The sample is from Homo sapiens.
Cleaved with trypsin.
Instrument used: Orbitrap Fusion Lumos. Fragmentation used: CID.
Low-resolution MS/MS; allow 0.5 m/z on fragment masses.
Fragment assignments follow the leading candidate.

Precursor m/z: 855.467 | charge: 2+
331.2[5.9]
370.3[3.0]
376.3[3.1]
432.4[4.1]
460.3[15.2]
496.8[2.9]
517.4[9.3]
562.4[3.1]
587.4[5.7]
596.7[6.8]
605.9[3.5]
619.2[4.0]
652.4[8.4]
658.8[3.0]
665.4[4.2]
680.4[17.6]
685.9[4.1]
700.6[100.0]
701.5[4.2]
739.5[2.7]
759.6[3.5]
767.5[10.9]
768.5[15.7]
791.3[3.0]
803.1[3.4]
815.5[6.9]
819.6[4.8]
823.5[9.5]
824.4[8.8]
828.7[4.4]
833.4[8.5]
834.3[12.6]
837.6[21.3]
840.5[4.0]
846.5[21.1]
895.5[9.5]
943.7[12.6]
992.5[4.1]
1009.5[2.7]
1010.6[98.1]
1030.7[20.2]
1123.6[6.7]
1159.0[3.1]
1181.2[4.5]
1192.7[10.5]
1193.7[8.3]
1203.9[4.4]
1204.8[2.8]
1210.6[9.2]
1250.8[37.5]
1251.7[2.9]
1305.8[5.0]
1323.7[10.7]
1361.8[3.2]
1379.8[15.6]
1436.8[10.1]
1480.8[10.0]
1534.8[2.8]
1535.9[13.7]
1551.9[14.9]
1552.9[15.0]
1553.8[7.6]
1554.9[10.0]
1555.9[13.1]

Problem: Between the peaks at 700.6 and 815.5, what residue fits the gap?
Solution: Measured gap 114.9 versus residue mass 115.0: a match to aspartate (D).

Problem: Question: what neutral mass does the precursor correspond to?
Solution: In daltons, 1708.919, from (m/z − 1.00728) × 2.

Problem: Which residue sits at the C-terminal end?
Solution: It is arginine (R).

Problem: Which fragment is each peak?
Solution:
mz,ion
331.2,b1
370.3,y3-NH3
432.4,a2
460.3,b2
517.4,b3
587.4,y5
652.4,a4
680.4,b4
700.6,y6
701.5,y6 M+1
739.5,a5
767.5,b5
815.5,y7
824.4,b6
846.5,precursor-H2O++
895.5,b7
943.7,y9
992.5,b8-H2O
1010.6,b8
1030.7,y10
1123.6,b9
1192.7,b10-H2O
1193.7,y11
1210.6,b10
1250.8,y12
1251.7,y12 M+1
1305.8,b11-H2O
1323.7,b11
1361.8,y13-H2O
1379.8,y13
1436.8,b12
1535.9,b13

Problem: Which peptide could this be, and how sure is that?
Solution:
1. (+229.16)-TEGYSGADISIIVR (very strong, 99%)